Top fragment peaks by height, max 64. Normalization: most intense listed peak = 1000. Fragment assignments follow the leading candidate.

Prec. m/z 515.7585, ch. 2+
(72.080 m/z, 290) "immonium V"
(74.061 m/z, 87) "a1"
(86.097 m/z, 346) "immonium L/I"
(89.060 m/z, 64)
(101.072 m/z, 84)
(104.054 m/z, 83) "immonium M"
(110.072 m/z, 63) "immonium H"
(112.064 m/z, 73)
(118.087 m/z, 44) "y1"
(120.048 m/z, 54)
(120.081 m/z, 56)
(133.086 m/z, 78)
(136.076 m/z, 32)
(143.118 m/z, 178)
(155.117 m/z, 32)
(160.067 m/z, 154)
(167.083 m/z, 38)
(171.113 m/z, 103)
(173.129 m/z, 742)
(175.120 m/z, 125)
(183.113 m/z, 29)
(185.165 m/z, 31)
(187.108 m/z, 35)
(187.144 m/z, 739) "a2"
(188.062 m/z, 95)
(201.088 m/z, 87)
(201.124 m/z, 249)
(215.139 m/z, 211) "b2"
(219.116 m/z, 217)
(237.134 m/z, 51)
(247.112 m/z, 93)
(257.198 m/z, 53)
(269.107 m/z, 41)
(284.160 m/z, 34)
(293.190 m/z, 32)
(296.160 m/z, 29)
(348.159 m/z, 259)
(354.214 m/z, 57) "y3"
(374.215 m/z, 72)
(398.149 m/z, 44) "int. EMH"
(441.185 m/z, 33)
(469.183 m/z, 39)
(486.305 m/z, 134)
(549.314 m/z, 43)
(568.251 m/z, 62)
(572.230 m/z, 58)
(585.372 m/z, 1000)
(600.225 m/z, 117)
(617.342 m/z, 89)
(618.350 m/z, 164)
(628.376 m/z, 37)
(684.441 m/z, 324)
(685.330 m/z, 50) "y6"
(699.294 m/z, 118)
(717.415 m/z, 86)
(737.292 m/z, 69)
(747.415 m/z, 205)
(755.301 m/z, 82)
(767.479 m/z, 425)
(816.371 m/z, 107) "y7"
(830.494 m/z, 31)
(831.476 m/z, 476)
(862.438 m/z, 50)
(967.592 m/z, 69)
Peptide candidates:
1. TLMAEMHVV	90%
Modifications: none | Elemental formula: C44H75N11O13S2 | Explained intensity: 23% | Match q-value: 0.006 | Organism: Homo sapiens | Residues the ladder does not order: T1-L2, A4-M6, H7-V8
Probable second peptide in the scan: TVM(+15.99)VPSLLR/2 at m/z 516.30, with y1 175.12, b2 201.12, b3 348.16, y5 585.37, y6 684.44, y7 831.48

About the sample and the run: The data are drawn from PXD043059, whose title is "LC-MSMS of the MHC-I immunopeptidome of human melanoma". The sample comes from Homo sapiens. Recorded for this sample: extract: MHC class I immunoprecipitated peptides. Protease digestion: not performed. Mass spectrometer: orbitrap.